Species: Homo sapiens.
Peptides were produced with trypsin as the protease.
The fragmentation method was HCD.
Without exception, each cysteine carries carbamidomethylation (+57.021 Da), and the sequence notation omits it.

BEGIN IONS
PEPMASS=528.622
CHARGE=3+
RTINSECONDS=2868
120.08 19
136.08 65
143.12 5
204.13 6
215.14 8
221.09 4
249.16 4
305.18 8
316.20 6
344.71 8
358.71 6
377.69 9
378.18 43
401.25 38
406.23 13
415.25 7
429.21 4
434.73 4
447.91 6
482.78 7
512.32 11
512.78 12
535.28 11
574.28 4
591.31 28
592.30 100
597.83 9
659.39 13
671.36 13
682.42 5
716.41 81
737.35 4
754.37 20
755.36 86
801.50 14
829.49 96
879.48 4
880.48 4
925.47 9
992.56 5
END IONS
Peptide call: LREIFGLYGQ[Deamidated]TTGK
Estimated probability: 98%
Modifications: deamidation on Q10
Elemental formula: C72H114N18O22
Monoisotopic mass: 1582.8355 Da
Explained intensity: 76%
Protein match: Small COPII coat GTPase SAR1A (SAR1A, Q9NR31)
Peak assignments:
120.08  immonium F
136.08  immonium Y
204.13  y2
221.09  internal YG
305.18  y3
358.71  b6++
378.18  y7++
406.23  y4
415.25  b7++
434.73  y8++
512.32  b4
535.28  y5
574.28  y6-H2O
592.30  y6
659.39  b5
716.41  b6
737.35  y7-H2O
755.36  y7
801.50  a7
829.49  b7
925.47  y9
992.56  b8